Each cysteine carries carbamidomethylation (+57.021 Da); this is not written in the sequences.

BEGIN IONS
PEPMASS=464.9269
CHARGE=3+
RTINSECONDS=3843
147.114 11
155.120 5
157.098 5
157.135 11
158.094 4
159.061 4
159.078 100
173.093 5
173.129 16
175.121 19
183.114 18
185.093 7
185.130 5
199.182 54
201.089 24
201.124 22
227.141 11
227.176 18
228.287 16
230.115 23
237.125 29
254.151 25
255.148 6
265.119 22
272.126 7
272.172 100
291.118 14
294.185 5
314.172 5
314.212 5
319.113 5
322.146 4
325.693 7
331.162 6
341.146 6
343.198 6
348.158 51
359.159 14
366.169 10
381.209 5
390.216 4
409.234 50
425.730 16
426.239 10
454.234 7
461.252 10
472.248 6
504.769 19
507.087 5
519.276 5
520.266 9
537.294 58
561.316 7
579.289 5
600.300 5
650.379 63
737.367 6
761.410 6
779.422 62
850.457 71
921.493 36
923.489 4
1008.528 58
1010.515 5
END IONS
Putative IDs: {"SAILSAAELQHPR": 0.99}
Chemical formula: C60H101N19O19
Calculated mass: 1391.7521 Da
Precursor mass error: +4.8 ppm
Explained intensity: 78%
Backbone bonds with an ion: 11 of 12
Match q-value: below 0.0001
Labelled peaks:
159.078 b2
272.172 y2
850.457 y7
650.379 y5
779.422 y6
537.294 y4
1008.528 y9
199.182 int(IL-CO)
409.234 y3
921.493 y8
254.151 b3-H2O
201.089 int(AE)
230.115 int(SAA)
201.124 int(LS)
175.121 y1
504.769 y9++
183.114 int(LS-H2O)
227.176 int(IL)
173.129 int(LS-CO)
425.730 y7++
359.159 int(SAAE)
157.135 int(AI-CO)
461.252 y8++
520.266 y4-NH3
325.693 y5++
272.126 int(AAE)
561.316 y10++
761.410 y6-H2O
343.198 int(LSAA)
255.148 y2-NH3
381.209 y6-H2O++
173.093 int(AE-CO)
314.172 int(AEL)
185.130 int(AI)
314.212 int(ILS)
158.094 y1-NH3
390.216 y6++

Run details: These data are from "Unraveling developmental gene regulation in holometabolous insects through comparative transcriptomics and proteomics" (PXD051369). The sample originates from Bombyx mori. For digestion, trypsin was used. The instrument in this experiment was Orbitrap Exploris 480; ions were fragmented by HCD.